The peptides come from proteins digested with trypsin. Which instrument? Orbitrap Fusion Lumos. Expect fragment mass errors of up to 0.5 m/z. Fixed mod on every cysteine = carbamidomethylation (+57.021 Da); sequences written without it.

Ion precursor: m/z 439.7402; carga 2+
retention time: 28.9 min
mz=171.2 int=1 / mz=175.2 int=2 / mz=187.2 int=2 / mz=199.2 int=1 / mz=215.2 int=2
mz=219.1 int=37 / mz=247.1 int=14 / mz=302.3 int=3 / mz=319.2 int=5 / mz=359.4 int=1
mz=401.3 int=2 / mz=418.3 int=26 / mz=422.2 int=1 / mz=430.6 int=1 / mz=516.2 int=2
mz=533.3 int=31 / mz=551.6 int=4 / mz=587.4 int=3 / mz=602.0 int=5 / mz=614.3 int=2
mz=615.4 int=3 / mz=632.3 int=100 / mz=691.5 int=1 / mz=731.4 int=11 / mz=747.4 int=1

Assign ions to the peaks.
175.2 = y1, 219.1 = a2, 247.1 = b2, 302.3 = y3-NH3, 319.2 = y3, 418.3 = y4, 533.3 = y5, 615.4 = y6-NH3, 632.3 = y6, 731.4 = y7

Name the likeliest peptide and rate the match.
FVVDVSGR - high

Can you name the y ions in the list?
y1, y3, y4, y5, y6 and y7.

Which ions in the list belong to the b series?
b2.